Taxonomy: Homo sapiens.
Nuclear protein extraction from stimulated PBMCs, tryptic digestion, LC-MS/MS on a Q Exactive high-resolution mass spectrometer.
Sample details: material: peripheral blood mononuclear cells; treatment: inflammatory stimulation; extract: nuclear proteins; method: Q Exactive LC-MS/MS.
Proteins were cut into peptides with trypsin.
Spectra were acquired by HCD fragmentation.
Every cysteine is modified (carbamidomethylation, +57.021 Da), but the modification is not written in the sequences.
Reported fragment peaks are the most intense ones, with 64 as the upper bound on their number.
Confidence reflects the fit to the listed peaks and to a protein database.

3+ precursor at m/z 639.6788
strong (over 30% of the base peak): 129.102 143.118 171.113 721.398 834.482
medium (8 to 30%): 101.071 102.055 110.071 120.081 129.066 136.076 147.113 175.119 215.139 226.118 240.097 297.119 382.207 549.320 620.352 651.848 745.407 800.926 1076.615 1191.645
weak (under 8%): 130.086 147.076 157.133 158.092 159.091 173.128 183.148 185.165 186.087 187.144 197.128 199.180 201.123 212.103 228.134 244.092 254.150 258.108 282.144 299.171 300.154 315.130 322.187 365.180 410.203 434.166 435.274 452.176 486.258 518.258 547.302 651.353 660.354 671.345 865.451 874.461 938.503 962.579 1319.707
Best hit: GLEQGIQDNKITANLFR (confidence 99%)
Modifications: none; Chemical formula: C83H137N25O27; Intensity explained: 70%; Precursor neutral mass: 1916.015 Da; Residues whose order the peaks leave open: G1-L2, G5-I6
Assignments:
101.071 → immonium Q
102.055 → immonium E
120.081 → immonium F
143.118 → a2
158.092 → y1-NH3
171.113 → b2
175.119 → y1
186.087 → QG internal
187.144 → IT-CO internal
197.128 → IT-H2O internal
215.139 → IT internal
228.134 → NL internal
240.097 → EQ-H2O internal
244.092 → QD internal
258.108 → EQ internal
282.144 → b3-H2O
297.119 → EQG-H2O internal
299.171 → QGI internal
300.154 → b3
315.130 → EQG internal
322.187 → y2
410.203 → b4-H2O
435.274 → y3
549.320 → y4
620.352 → y5
651.353 → y11-H2O^2
651.848 → y11-NH3^2
660.354 → y11^2
721.398 → y6
745.407 → y13^2
800.926 → y14-NH3^2
834.482 → y7
865.451 → y15-NH3^2
962.579 → y8
1076.615 → y9
1191.645 → y10
1319.707 → y11